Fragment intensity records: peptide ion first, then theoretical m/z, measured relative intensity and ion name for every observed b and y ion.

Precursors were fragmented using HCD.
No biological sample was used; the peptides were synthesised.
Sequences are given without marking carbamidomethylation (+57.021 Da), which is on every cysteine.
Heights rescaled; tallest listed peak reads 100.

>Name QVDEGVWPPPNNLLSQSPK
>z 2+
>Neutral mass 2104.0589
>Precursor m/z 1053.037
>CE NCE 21
Mass, Abundance, Annotation
228.134, 1, b2
244.166, 2, y2
331.198, 2, y3
343.161, 1, b3
472.204, 2, b4
529.225, 3, b5
546.288, 2, y5
628.294, 20, b6
646.354, 7, y12^2
659.372, 1, y6
739.394, 7, y13^2
814.373, 55, b7
911.426, 4, b8
939.473, 1, y17^2
1000.542, 7, y9
1097.595, 2, y10
1194.648, 10, y11
1219.574, 1, b11
1291.700, 100, y12
1477.780, 16, y13
1559.785, 1, b14
1633.870, 1, y15
1877.939, 1, y17

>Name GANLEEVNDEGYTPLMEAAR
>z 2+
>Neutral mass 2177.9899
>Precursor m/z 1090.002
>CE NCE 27
Mass, Abundance, Annotation
175.119, 9, y1
243.109, 24, b3
246.156, 5, y2
317.193, 18, y3
356.193, 15, b4
446.236, 20, y4
485.235, 15, b5
577.276, 11, y5
614.278, 20, b6
713.346, 21, b7
787.413, 100, y7
888.461, 52, y8
1051.524, 17, y9
1071.459, 5, b10
1108.546, 60, y10
1237.588, 34, y11
1291.544, 5, b12
1352.615, 35, y12
1392.591, 4, b13
1466.658, 86, y13
1565.726, 32, y14
1694.769, 27, y15
1823.812, 12, y16

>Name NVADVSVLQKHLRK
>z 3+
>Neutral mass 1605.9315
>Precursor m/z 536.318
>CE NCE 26
Mass, Abundance, Annotation
147.113, 1, y1
214.119, 15, b2
285.156, 2, b3
400.183, 1, b4
553.357, 1, y4
554.851, 3, y9^2
604.385, 5, y10^2
661.899, 13, y11^2
697.417, 100, y12^2
746.952, 2, y13^2

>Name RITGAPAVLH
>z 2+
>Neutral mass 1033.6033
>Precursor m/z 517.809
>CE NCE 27
Mass, Abundance, Annotation
156.077, 100, y1
269.161, 31, y2
298.679, 2, b6^2
334.198, 4, b7^2
368.229, 3, y3
371.240, 1, b3
383.732, 5, b8^2
428.262, 1, b4
439.266, 1, y4
440.274, 1, b9^2
499.299, 6, b5
536.319, 3, y5
596.352, 1, b6
607.356, 1, y6
664.378, 1, y7
667.389, 19, b7
766.457, 54, b8
878.509, 1, y9
879.541, 90, b9

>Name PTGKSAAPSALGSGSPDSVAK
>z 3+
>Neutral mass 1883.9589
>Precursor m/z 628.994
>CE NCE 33
Mass, Abundance, Annotation
147.113, 19, y1
159.113, 2, y3^2
199.108, 13, b2
218.150, 12, y2
256.129, 18, b3
308.669, 7, y6^2
317.218, 6, y3
355.695, 7, b8^2
384.224, 11, b4
399.211, 18, b9^2
404.250, 19, y4
434.730, 48, b10^2
471.256, 4, b5
491.272, 8, b11^2
519.783, 6, b12^2
542.293, 11, b6
613.330, 34, b7
616.330, 52, y6
636.825, 4, y14^2
672.344, 3, y15^2
703.362, 14, y7
710.383, 5, b8
760.384, 46, y8
797.415, 10, b9
847.416, 38, y9
868.452, 45, b10
894.460, 3, y20^2
904.437, 100, y10
981.536, 4, b11
1017.521, 13, y11
1175.590, 3, y13

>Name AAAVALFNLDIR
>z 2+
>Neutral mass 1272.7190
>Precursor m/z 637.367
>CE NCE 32
Mass, Abundance, Annotation
143.081, 22, b2
175.119, 8, y1
214.119, 58, b3
288.203, 46, y2
313.187, 22, b4
384.224, 14, b5
403.230, 6, y3
497.308, 3, b6
516.314, 3, y4
630.357, 19, y5
777.425, 66, y6
890.509, 55, y7
961.547, 100, y8
1060.615, 17, y9
1131.652, 7, y10

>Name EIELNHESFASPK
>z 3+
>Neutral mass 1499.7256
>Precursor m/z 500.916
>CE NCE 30
Mass, Abundance, Annotation
147.113, 21, y1
243.134, 15, b2
244.166, 64, y2
331.198, 21, y3
402.235, 19, y4
451.722, 53, y8^2
508.743, 75, y9^2
549.303, 15, y5
565.285, 73, y10^2
629.807, 100, y11^2
636.335, 21, y6
686.349, 5, y12^2
765.378, 26, y7
902.437, 14, y8

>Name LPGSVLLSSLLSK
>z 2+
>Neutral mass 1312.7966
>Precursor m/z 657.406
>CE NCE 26
Mass, Abundance, Annotation
147.113, 3, y1
211.144, 8, b2
234.145, 8, y2
268.166, 2, b3
347.229, 3, y3
355.198, 5, b4
454.266, 11, b5
460.313, 2, y4
547.345, 3, y5
567.350, 7, b6
600.864, 100, y12^2
634.377, 13, y6
680.434, 4, b7
747.461, 14, y7
767.466, 1, b8
854.498, 1, b9
860.545, 21, y8
959.614, 7, y9
967.582, 3, b10
1046.646, 4, y10
1080.666, 2, b11
1103.667, 21, y11
1200.720, 4, y12

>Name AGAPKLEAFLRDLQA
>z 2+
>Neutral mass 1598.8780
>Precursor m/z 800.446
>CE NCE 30
Mass, Abundance, Annotation
129.066, 2, b2
218.114, 7, y2
297.156, 5, b4
425.251, 6, b5
538.335, 16, b6
602.326, 11, y5
635.351, 16, b12^2
652.372, 7, y11^2
667.377, 15, b7
691.893, 18, b13^2
700.898, 100, y12^2
715.410, 13, y6
736.417, 11, y13^2
755.922, 29, b14^2
764.928, 16, y14^2
862.478, 17, y7
933.515, 28, y8
1062.558, 48, y9
1175.642, 42, y10
1303.737, 9, y11
1382.779, 5, b13
1400.790, 7, y12

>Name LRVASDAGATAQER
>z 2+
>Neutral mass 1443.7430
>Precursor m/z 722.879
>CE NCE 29
Mass, Abundance, Annotation
175.119, 33, y1
270.192, 11, b2
369.261, 3, b3
440.298, 3, b4
471.754, 5, b10^2
503.257, 4, y4
642.357, 93, b6
666.337, 6, y13^2
675.342, 6, y6
713.394, 8, b7
732.363, 14, y7
803.401, 100, y8
841.453, 7, b9
918.428, 6, y9
942.500, 9, b10
1005.460, 12, y10
1013.537, 9, b11
1076.497, 16, y11
1141.596, 9, b12
1175.565, 24, y12
1270.639, 22, b13

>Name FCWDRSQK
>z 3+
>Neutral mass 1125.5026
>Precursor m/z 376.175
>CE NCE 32
Mass, Abundance, Annotation
147.113, 51, y1
259.656, 11, y4^2
275.171, 3, y2
308.106, 12, b2
317.169, 17, y5^2
362.203, 9, y3
383.160, 2, b5^2
410.209, 43, y6^2
490.224, 51, y7^2
518.305, 30, y4
633.331, 100, y5
819.411, 29, y6
852.346, 6, b6

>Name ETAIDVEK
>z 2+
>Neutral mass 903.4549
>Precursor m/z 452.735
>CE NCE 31
Mass, Abundance, Annotation
147.113, 18, y1
231.098, 3, b2
276.155, 26, y2
302.135, 1, b3
302.171, 3, y5^2
337.690, 1, y6^2
375.224, 22, y3
388.213, 1, y7^2
490.251, 100, y4
603.335, 39, y5
674.372, 41, y6
775.420, 5, y7

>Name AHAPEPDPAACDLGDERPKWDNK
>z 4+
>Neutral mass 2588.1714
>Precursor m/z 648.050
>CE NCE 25
Mass, Abundance, Annotation
147.113, 2, y1
209.103, 9, b2
261.156, 10, y2
280.140, 18, b3
359.661, 6, b7^2
408.188, 34, b8^2
443.706, 14, b9^2
453.233, 3, y11^3
479.225, 10, b10^2
506.236, 31, b5
536.780, 8, y8^2
544.919, 9, y13^3
568.598, 12, y14^3
594.294, 3, y9^2
622.805, 8, y10^2
624.628, 100, y16^3
679.347, 11, y11^2
695.322, 11, y18^3
718.315, 50, b7
736.860, 14, y12^2
770.687, 9, y20^3
777.015, 4, b21^3
794.366, 7, y21^3
815.368, 3, b8
816.875, 39, y13^2
852.394, 51, y14^2
886.405, 9, b9
887.912, 16, y15^2
936.439, 37, y16^2
957.442, 5, b10
993.952, 3, y17^2
1042.479, 3, y18^2